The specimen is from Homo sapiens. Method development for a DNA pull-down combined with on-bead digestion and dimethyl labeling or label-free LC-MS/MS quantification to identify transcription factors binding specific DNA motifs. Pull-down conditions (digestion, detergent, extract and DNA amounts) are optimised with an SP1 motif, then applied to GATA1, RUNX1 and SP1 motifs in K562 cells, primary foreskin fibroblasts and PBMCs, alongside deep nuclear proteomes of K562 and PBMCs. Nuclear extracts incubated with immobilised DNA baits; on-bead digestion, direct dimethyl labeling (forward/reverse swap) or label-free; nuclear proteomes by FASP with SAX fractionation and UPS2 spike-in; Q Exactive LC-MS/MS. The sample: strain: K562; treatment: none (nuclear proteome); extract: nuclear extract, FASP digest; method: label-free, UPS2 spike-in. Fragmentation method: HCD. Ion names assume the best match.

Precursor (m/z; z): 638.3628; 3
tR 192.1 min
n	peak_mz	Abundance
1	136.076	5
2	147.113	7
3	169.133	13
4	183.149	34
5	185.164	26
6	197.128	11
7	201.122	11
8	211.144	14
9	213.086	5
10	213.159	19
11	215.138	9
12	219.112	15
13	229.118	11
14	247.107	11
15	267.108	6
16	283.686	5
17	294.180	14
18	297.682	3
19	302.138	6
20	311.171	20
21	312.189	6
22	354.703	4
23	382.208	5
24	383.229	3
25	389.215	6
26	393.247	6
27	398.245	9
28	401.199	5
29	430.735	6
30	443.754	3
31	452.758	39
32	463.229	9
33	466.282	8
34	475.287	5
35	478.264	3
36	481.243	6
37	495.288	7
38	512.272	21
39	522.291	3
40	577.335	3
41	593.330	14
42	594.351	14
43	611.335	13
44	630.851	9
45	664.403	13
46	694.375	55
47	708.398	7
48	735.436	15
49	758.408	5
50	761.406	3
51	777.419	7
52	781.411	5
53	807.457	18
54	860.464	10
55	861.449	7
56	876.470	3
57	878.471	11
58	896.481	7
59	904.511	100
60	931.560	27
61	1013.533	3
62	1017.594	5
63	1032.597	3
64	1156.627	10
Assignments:
m/z 147.113: y1
m/z 183.149: internal-IP-CO
m/z 185.164: a2
m/z 197.128: y3^2
m/z 201.122: internal-EV-CO
m/z 211.144: internal-IP
m/z 213.159: b2
m/z 215.138: internal-TI
m/z 229.118: internal-EV
m/z 294.180: y2
m/z 311.171: internal-NPV
m/z 312.189: internal-TIP
m/z 382.208: internal-ANPV
m/z 383.229: internal-PITA
m/z 393.247: y3
m/z 401.199: internal-TAEV
m/z 443.754: y8-H2O^2
m/z 452.758: y8^2
m/z 478.264: b5-NH3
m/z 495.288: b5
m/z 512.272: internal-PITAE
m/z 522.291: y4
m/z 577.335: b6-NH3
m/z 593.330: y5
m/z 611.335: internal-PITAEV
m/z 694.375: y6
m/z 708.398: b7
m/z 777.419: b8-H2O
m/z 807.457: y7
m/z 878.471: b9-H2O
m/z 896.481: b9
m/z 904.511: y8
m/z 1017.594: y9
Match: VIANPVNSTIPITAEVFK
Certainty: 99%
Could also be: -
Mods: none
Molecular formula: C88H145N21O26
Precursor error: -0.2 ppm
Species: Homo sapiens
Precursor neutral mass: 1912.067 Da